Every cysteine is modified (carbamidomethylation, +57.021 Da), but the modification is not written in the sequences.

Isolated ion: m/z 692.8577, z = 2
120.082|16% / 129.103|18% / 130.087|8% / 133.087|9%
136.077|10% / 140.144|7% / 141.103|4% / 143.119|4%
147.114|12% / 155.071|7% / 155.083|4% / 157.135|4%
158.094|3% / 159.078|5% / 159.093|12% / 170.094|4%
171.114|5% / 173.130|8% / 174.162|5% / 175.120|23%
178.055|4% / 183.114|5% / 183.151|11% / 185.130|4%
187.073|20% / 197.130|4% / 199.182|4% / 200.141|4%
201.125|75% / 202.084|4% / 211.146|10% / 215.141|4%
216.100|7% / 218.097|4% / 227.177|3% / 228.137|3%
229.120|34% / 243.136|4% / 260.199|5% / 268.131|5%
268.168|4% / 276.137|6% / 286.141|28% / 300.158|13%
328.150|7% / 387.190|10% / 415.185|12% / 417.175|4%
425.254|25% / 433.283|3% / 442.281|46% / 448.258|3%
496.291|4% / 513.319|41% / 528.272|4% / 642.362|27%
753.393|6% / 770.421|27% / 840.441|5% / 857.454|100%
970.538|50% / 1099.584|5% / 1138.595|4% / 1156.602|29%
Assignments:
  175.120 y1
  442.281 y4
  513.319 y5
  642.362 y6
  770.421 y7
  857.454 y8
  970.538 y9
  1099.584 y10
  1156.602 y11
  229.120 b2
  286.141 b3
  415.185 b4
  528.272 b5
  158.094 y1-NH3
  425.254 y4-NH3
  496.291 y5-NH3
  753.393 y7-NH3
  1138.595 y11-H2O
  268.131 b3-H2O
  201.125 a2
  387.190 a4
  143.119 internal LG-CO
  155.083 internal PG
  159.078 internal GE-CO
  171.114 internal LG
  187.073 internal GE
  215.141 internal EL-CO
  216.100 internal SQ
  243.136 internal EL
  268.168 internal PGL
  300.158 internal LGE
Leading candidate: DLGELSQEAPGLR (prob. 99%)
Modifications: none | Elemental formula: C58H97N17O22 | Share of listed intensity explained: 74% | Backbone bonds with an ion: 9 of 12 | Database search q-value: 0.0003 | From protein: Pleckstrin homology domain-containing family O member 2 (PLEKHO2, Q8TD55) | Location: 463-475 | Stretches of unproven order: D1-L2, P10-L12

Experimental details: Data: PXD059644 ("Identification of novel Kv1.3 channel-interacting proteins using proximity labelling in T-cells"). The sample was taken from Homo sapiens. Recorded for this sample: strain: Jurkat clone E6-1; material: cells; medium: RPMI-1640 with 10% FBS. Proteolytic enzyme: trypsin. The instrument used was Q Exactive. The software merged each recognised isotope cluster into one peak at charge 1.